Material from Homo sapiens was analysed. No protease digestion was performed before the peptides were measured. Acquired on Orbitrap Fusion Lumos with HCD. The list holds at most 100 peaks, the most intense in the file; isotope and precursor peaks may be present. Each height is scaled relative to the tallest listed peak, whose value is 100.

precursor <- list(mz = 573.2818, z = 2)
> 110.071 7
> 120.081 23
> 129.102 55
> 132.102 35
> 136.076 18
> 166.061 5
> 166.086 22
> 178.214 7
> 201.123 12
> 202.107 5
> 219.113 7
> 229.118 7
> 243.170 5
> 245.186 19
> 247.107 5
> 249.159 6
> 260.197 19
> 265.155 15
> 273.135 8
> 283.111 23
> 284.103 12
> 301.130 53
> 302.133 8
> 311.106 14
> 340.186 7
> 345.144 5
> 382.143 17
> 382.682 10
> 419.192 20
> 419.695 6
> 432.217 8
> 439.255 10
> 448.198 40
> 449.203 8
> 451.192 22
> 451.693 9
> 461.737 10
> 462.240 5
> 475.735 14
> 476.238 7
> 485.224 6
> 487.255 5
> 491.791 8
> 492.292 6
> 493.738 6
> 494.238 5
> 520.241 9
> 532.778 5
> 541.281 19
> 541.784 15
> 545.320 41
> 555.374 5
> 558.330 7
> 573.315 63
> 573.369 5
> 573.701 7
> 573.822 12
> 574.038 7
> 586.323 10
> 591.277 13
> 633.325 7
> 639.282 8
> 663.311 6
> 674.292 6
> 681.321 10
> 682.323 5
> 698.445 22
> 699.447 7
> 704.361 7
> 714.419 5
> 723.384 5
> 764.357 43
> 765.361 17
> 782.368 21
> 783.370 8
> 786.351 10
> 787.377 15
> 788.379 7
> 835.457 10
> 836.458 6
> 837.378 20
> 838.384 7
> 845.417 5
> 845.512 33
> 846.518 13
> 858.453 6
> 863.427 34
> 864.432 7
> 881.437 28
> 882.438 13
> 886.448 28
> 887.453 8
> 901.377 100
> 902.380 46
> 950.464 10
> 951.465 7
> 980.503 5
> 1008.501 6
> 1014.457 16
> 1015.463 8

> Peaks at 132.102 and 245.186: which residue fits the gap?
The separation is 113.084, consistent with leucine or isoleucine (L/I) at residue mass 113.084.

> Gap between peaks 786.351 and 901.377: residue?
Observed 115.026, residue mass 115.027, matched to aspartate (D).

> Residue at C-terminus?
The residue is leucine or isoleucine (L/I).

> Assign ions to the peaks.
ion	m/z
Imm-F	120.081
y1	132.102
Imm-Y	136.076
y2	245.186
b4-NH3^2+	247.107
a2	283.111
b2	311.106
b3	382.143
b7^2+	451.192
b7^2+ 13C	451.693
KEFD internal	520.241
precursor-CH4SO^2+	541.281
precursor-CH4SO^2+ 13C	541.784
b5	639.282
b6	786.351
y7	835.457
y7 13C	836.458
b7-CH4SO	837.378
b7-CH4SO 13C	838.384
b7	901.377
b7 13C	902.380
b8-CH4SO	950.464
b8-CH4SO 13C	951.465
y8-H2O	980.503
b8	1014.457
b8 13C	1015.463

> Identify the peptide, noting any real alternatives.
M(ox)YAKEFDLL, probability 0.99

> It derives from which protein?
Flavin-containing monooxygenase 5 (FMO5, P49326), residues 94 to 102.

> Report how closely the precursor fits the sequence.
The m/z should be 573.2810 in theory, so the error is +1.4 ppm.

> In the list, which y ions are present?
y1, y2 and y7.

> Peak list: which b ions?
b2, b3, b5, b6, b7 and b8.